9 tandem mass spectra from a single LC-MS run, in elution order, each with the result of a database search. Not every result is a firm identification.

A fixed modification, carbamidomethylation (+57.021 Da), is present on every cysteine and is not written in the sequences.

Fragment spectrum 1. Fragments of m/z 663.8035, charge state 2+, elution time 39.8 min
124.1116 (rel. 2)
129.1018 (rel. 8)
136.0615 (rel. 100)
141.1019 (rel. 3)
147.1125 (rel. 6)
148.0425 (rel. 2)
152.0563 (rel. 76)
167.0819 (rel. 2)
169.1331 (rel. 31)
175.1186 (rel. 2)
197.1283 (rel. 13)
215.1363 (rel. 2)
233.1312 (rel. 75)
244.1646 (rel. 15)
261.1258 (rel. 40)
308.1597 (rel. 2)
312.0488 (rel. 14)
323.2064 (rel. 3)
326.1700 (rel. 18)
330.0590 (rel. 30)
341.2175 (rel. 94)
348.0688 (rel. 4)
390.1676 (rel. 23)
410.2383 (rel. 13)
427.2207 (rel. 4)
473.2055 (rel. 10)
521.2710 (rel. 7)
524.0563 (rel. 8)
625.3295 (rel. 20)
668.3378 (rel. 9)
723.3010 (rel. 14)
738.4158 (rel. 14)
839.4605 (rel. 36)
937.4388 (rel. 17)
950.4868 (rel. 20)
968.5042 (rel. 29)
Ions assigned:
mz,ion
147.1125,y1
244.1646,y2
341.2175,y3
723.3010,y6
937.4388,y8
261.1258,b2
390.1676,b3
129.1018,y1-H2O
323.2064,y3-H2O
410.2383,y4-H3PO4
625.3295,y6-H3PO4
738.4158,y7-H3PO4
839.4605,y8-H3PO4
968.5042,y9-H3PO4
197.1283,b2-CH4SO
326.1700,b3-CH4SO
427.2207,b4-CH4SO
473.2055,b4-H2O
233.1312,a2
215.1363,int. TL
Leading candidate: M[+15.9949]LETLSQS[+79.9663]PPK, 95%
Share of listed intensity explained: 59%
Taxon: Homo sapiens
Specificity: one end was not made by the enzyme
Residues whose order the peaks leave open: M1-L2, T4-L5, S6-S8

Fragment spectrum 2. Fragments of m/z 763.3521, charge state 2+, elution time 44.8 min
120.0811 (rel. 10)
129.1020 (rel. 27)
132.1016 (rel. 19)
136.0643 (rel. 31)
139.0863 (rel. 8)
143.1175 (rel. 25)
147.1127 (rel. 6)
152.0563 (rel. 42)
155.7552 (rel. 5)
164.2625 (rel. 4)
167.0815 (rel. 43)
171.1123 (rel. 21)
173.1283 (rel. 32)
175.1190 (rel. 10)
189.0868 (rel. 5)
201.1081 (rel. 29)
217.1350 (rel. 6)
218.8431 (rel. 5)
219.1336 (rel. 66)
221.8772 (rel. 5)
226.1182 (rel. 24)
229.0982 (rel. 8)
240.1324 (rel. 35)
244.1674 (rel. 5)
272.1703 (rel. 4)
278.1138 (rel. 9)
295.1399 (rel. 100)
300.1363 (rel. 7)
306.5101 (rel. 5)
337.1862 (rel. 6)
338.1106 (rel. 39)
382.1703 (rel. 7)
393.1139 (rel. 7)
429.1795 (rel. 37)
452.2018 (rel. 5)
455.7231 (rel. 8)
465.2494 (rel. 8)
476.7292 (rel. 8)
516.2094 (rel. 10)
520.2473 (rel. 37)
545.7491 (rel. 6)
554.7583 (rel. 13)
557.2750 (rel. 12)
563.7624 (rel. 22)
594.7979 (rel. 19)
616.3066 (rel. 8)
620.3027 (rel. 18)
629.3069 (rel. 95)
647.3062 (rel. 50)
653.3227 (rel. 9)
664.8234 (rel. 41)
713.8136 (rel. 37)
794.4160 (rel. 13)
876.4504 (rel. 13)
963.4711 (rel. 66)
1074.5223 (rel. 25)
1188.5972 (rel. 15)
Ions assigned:
mz,ion
132.1016,y1
219.1336,y2
647.3062,y6
876.4504,y8
963.4711,y9
1188.5972,y11
594.7979,y11^2
171.1123,b2
338.1106,b3
240.1324,b3-H3PO4
337.1862,b4-H3PO4
465.2494,b5-H3PO4
653.3227,b7-H3PO4
143.1175,a2
189.0868,int. ST
226.1182,int. PQ
229.0982,int. PM
300.1363,int. PMA
393.1139,int. S[+79.9663]PQ
429.1795,int. PMAE
516.2094,int. PMAES
Leading candidate: AVS[+79.9663]PQSTKPMAESI, 99%
Share of listed intensity explained: 40%
Taxon: Homo sapiens
Specificity: one end was not made by the enzyme
Residues whose order the peaks leave open: A1-V2, P4-Q5, T7-K8, P9-E12

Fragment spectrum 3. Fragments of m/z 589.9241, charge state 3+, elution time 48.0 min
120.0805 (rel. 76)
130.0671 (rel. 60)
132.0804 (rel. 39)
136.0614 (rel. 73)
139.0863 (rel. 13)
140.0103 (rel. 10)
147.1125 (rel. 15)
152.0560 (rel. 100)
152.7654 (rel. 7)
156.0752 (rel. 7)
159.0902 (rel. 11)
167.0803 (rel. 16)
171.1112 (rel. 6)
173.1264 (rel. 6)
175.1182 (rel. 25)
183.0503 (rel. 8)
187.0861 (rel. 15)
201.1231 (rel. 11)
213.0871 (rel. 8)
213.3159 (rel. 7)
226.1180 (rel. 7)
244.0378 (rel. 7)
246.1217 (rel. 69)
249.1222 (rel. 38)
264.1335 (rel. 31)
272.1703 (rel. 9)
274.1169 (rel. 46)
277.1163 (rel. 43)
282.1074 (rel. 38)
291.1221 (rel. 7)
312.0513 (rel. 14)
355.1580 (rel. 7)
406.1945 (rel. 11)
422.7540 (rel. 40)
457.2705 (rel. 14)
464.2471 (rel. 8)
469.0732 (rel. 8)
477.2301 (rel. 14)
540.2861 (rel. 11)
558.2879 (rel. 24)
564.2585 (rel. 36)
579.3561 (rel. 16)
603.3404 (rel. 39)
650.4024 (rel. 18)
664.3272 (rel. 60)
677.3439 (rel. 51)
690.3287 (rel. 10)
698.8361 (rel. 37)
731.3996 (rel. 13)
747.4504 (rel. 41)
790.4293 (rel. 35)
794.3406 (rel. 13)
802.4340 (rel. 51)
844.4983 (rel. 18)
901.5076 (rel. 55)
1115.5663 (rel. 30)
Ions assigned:
mz,ion
147.1125,y1
406.1945,y4
477.2301,y5
564.2585,y6
677.3439,y7
790.4293,y8
464.2471,y9^2
1115.5663,y11
558.2879,y11^2
664.3272,y13^2
274.1169,b2
698.8361,y14-H3PO4^2
246.1217,a2
159.0902,imm(W)
Leading candidate: SWS[+79.9663]PDSTHLLSASGDK, 99%
Share of listed intensity explained: 30%
Taxon: Homo sapiens
Specificity: one end was not made by the enzyme
Residues whose order the peaks leave open: S1-W2, P4-D5, S6-T7, S13-D15

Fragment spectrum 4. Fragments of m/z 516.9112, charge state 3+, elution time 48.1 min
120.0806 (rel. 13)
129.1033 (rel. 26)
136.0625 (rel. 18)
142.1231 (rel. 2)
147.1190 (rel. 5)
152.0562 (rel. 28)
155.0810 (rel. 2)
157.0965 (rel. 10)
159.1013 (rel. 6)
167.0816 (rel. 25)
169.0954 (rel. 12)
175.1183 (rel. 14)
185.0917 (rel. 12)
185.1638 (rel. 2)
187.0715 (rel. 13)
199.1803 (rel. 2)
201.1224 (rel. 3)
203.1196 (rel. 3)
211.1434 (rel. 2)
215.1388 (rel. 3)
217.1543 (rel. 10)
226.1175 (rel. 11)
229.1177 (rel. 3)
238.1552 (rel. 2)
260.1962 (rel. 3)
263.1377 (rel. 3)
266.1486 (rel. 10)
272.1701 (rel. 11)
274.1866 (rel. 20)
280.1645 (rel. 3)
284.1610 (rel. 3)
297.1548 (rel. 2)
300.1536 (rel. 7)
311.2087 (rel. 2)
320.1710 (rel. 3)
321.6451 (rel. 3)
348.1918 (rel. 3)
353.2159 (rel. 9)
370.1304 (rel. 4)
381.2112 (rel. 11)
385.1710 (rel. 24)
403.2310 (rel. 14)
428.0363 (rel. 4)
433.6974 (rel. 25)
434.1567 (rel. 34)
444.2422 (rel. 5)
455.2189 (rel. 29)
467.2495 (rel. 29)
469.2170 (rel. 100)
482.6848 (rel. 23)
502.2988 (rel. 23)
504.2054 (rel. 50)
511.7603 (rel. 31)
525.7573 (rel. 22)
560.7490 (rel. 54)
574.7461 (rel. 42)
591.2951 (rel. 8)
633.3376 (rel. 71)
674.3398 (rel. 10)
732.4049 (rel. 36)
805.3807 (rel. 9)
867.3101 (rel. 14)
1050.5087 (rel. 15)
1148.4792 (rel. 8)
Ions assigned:
mz,ion
217.1543,y2
320.1710,b2
370.1304,b5^2
867.3101,b7
434.1567,b7^2
482.6848,b8^2
1148.4792,b10
574.7461,b10^2
385.1710,b7-H3PO4^2
433.6974,b8-H3PO4^2
469.2170,b9-H3PO4^2
1050.5087,b10-H3PO4
525.7573,b10-H3PO4^2
226.1175,int. AGP
266.1486,int. PSV-H2O
284.1610,int. PSV
297.1548,int. AGPA
Leading candidate: RYS[+79.9663]DHAGPAIPSVV, 99%
Share of listed intensity explained: 35%
Taxon: Homo sapiens
Specificity: one end was not made by the enzyme
Residues whose order the peaks leave open: R1-Y2, S3-H5, A6-G7, A9-I10, P11-S12

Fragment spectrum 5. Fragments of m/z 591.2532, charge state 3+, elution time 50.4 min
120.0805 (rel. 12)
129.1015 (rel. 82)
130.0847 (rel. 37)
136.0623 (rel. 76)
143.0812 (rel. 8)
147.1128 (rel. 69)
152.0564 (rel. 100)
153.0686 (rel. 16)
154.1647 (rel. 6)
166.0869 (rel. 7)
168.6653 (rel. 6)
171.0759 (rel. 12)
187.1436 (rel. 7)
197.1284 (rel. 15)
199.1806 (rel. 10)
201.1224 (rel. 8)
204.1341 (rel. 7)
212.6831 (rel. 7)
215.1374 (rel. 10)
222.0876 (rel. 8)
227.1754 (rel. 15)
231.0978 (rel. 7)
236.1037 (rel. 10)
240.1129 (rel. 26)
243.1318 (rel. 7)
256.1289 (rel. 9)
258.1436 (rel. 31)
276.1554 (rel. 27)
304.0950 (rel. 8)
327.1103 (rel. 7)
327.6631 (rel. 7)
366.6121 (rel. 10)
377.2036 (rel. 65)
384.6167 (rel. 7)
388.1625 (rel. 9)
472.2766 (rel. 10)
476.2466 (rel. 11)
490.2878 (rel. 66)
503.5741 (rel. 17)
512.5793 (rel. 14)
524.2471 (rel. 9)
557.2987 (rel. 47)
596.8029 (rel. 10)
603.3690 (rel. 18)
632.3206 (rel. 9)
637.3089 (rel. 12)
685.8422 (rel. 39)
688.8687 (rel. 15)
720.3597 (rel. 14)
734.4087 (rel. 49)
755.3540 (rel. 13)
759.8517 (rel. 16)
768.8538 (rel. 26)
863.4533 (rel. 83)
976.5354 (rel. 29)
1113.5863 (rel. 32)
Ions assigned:
mz,ion
147.1128,y1
276.1554,y2
377.2036,y3
490.2878,y4
603.3690,y5
734.4087,y6
863.4533,y7
976.5354,y8
1113.5863,y9
557.2987,y9^2
637.3089,y10^2
685.8422,y11^2
129.1015,y1-H2O
130.0847,y1-NH3
258.1436,y2-H2O
472.2766,y4-H2O
720.3597,y12-H3PO4^2
171.0759,b2-CH4SO
304.0950,b3-H3PO4
187.1436,int. LT-CO
197.1284,int. LT-H2O
199.1806,int. IL-CO
215.1374,int. LT
227.1754,int. IL
231.0978,int. TE
243.1318,int. IE
Leading candidate: M[+15.9949]SS[+79.9663]PCHIEMILTEK, 90%; else M[+15.9949]S[+79.9663]SPCHIEMILTEK, 10%
These differ only in where the modification sits.
Share of listed intensity explained: 62%
Taxon: Homo sapiens
Specificity: one end was not made by the enzyme
Residues whose order the peaks leave open: M1-S3

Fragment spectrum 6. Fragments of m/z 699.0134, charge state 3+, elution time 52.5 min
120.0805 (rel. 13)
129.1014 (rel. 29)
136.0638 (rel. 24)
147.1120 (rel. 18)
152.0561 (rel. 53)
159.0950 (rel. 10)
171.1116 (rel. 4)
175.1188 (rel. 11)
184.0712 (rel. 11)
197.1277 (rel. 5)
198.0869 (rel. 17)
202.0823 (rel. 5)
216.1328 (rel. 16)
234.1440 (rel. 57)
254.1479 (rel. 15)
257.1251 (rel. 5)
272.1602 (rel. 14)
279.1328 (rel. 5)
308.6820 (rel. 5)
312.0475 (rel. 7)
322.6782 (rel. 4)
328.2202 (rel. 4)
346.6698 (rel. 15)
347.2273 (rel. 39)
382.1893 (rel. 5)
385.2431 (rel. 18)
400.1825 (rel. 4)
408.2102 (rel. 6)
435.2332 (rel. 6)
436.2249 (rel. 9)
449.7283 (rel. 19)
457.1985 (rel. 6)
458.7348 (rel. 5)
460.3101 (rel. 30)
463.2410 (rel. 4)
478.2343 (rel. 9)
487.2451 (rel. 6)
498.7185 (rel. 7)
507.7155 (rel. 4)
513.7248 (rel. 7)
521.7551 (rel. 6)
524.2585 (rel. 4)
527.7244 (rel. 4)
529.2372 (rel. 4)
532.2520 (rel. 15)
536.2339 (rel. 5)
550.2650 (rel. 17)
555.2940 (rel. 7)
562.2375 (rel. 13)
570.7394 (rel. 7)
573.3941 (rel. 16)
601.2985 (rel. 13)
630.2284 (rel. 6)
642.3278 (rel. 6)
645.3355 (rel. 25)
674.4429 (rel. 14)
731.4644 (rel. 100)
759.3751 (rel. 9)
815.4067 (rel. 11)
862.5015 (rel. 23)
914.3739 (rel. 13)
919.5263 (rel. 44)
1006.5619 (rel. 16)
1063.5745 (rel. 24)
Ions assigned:
mz,ion
147.1120,y1
234.1440,y2
347.2273,y3
460.3101,y4
573.3941,y5
674.4429,y6
731.4644,y7
862.5015,y8
919.5263,y9
1006.5619,y10
1063.5745,y11
129.1014,y1-H2O
216.1328,y2-H2O
630.2284,b5-NH3
914.3739,b9-NH3
457.1985,b9-H2O^2
507.7155,b10-H2O^2
536.2339,b11-H2O^2
171.1116,int. LG
184.0712,int. GSG-H2O
202.0823,int. GSG
254.1479,int. GTL-H2O
272.1602,int. GTL
328.2202,int. TLL
385.2431,int. GTLL
Leading candidate: QLTHS[+79.9663]LGGGTGSGMGTLLISK, 60%; else QLT[+79.9663]HSLGGGTGSGMGTLLISK, 35%
These differ only in where the modification sits.

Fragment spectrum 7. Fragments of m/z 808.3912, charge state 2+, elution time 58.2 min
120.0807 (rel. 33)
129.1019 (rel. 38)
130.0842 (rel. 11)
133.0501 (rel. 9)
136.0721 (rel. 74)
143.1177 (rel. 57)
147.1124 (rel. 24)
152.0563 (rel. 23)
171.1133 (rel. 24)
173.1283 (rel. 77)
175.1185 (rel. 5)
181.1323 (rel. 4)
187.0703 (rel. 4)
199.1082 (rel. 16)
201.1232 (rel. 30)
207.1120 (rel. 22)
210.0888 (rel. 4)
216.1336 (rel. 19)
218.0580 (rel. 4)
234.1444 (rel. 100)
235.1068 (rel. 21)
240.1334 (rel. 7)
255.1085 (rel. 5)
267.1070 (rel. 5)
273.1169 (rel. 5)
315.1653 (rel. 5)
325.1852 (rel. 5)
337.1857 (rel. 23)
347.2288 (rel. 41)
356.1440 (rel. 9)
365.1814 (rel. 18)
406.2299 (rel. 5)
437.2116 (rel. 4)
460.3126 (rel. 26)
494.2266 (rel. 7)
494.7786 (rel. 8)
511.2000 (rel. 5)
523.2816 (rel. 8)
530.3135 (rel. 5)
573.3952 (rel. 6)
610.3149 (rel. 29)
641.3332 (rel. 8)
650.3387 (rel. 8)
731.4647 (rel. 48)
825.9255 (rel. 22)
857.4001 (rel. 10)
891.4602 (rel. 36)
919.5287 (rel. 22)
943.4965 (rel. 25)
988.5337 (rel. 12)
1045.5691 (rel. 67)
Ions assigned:
mz,ion
147.1124,y1
234.1444,y2
347.2288,y3
460.3126,y4
573.3952,y5
731.4647,y7
919.5287,y9
201.1232,b2
315.1653,b4
129.1019,y1-H2O
130.0842,y1-NH3
216.1336,y2-H2O
494.7786,y10-H3PO4^2
1045.5691,y11-H3PO4
240.1334,b3-H2O
173.1283,a2
143.1177,int. LG-CO
171.1133,int. LG
273.1169,int. GGGT
Leading candidate: SLGGGTGS[+79.9663]GMGTLLISK, 99%
Share of listed intensity explained: 57%
Specificity: one end was not made by the enzyme
Residues whose order the peaks leave open: S1-L2, G5-S8, G9-M10, G11-T12

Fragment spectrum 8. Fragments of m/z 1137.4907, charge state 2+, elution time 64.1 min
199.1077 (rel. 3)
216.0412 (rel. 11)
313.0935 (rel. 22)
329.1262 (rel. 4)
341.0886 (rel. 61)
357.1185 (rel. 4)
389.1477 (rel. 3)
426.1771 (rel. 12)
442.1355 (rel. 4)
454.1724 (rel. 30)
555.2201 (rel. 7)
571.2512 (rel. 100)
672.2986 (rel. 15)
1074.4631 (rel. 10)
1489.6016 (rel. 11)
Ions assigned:
mz,ion
571.2512,y4
672.2986,y5
389.1477,b3
1074.4631,b10
1489.6016,b14
199.1077,int. TP
313.0935,int. PY[+79.9663]-CO
329.1262,int. Y[+79.9663]L-CO
341.0886,int. PY[+79.9663]
357.1185,int. Y[+79.9663]L
442.1355,int. TPY[+79.9663]
454.1724,int. PY[+79.9663]L
555.2201,int. ITPY[+79.9663]
216.0412,imm(Y(ph))
Leading candidate: LCDFGSASHVADNDITPY[+79.9663]LV, 85%; else something else, 15%
Share of listed intensity explained: 96%
Taxon: Homo sapiens
Specificity: one end was not made by the enzyme
Residues whose order the peaks leave open: L1-D3, F4-V10, A11-D14, P17-V20

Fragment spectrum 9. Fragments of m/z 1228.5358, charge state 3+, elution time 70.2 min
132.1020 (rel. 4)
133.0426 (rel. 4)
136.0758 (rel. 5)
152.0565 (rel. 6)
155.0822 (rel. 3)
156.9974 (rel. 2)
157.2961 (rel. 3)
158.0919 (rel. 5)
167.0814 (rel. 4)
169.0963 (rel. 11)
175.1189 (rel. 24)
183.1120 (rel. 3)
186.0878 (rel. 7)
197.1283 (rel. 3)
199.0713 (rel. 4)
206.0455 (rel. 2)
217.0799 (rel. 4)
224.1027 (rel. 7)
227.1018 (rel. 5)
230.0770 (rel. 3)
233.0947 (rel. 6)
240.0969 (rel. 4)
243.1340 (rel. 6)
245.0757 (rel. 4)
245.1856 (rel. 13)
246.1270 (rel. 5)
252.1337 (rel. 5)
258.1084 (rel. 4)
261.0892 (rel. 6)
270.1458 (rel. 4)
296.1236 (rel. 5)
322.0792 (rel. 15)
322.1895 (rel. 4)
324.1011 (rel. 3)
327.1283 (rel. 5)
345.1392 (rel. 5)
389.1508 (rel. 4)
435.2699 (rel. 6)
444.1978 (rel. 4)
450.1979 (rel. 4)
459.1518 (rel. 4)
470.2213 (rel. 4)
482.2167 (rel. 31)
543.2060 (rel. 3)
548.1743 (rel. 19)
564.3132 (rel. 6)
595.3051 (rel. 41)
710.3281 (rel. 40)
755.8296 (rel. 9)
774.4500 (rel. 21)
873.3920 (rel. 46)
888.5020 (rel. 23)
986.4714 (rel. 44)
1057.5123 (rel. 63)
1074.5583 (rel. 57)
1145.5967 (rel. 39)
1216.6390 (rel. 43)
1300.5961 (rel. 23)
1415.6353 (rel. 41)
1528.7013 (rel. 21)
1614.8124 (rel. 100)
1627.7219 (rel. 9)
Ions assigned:
mz,ion
175.1189,y1
322.1895,y2
482.2167,y3
595.3051,y4
710.3281,y5
873.3920,y6
986.4714,y7
1057.5123,y8
1300.5961,y10
1415.6353,y11
1528.7013,y12
186.0878,b2
158.0919,a2
199.0713,int. TD-H2O
217.0799,int. TD
230.0770,int. DN
245.0757,int. DE
324.1011,int. YC
327.1283,int. ENT-H2O
345.1392,int. ENT
389.1508,int. CID
133.0426,imm(C(cam))
136.0758,imm(Y)
Leading candidate: NAT[+79.9663]LSVHQLVENTDETYCIDNEALYDICFR, 45%; else NATLS[+79.9663]VHQLVENTDETYCIDNEALYDICFR, 35%; else something else, 20%
These differ only in where the modification sits.

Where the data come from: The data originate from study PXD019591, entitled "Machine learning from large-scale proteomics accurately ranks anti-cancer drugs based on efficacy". Organism of origin: Homo sapiens. Recorded for this sample: material: cancer cell line. Digestion protease: trypsin. Measured on Q Exactive Plus.